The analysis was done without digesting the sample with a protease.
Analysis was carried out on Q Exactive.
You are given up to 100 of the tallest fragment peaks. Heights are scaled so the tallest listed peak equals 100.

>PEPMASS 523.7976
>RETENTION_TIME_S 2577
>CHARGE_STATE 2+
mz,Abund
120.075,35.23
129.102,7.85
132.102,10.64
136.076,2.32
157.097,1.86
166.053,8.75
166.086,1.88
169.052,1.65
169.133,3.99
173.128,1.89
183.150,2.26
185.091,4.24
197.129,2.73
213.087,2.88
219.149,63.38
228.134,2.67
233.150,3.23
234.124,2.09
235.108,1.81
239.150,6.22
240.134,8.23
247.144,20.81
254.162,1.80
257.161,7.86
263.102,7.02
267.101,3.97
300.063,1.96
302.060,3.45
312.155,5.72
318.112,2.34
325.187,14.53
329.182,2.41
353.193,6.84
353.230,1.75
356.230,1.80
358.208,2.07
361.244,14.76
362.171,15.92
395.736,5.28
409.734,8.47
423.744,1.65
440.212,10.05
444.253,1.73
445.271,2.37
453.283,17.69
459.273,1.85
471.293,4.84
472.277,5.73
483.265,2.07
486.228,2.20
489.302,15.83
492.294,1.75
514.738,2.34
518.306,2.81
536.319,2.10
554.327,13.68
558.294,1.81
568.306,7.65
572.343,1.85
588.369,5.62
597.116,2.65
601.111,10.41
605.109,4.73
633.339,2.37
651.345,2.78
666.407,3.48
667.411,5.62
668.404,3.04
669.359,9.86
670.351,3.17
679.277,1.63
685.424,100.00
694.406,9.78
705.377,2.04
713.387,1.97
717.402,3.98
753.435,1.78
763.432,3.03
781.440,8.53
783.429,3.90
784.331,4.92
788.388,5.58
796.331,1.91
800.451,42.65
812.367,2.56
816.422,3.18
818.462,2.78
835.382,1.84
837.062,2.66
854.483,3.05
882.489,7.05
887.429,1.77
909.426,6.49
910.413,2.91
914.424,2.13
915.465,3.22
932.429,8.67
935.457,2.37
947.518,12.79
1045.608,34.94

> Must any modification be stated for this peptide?
No, none.

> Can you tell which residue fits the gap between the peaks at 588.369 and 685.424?
The interval measures 97.055 and matches proline (P), residue mass 97.053.

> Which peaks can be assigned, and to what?
y1 +L at 132.102 | y2 +T at 233.150 | y3 +K at 361.244 | y4 +Q at 489.302 | y5 +V at 588.369 | y6 +P at 685.424 | y7 +D at 800.451 | y8 +F at 947.518 | b2 +VF at 247.144 | b3 +D at 362.171 | b5 +PV at 558.294 | y4-H2O at 471.293 | y4-NH3 at 472.277 | y6-H2O at 667.411 | y6-NH3 at 668.404 | y7-NH3 at 783.429 | a2 at 219.149 | PV-CO internal at 169.133 | DP-CO internal at 185.091 | PV internal at 197.129 | DP internal at 213.087 | VQ internal at 228.134 | FD-CO internal at 235.108 | QK internal at 257.161 | FD internal at 263.102 | DPV internal at 312.155 | PVQ internal at 325.187 | VQK internal at 356.230 | QKT internal at 358.208 | DPVQ internal at 440.212 | PVQK internal at 453.283 | PVQKT internal at 554.327

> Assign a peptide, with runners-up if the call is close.
1) VFDPVQKTL | confident, 99%

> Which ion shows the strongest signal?
m/z 685.424, ion y6, the last 6 residues (PVQKTL), charge 1+.

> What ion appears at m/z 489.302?
m/z 489.302 is y4: the last 4 residues (QKTL), charge 1+.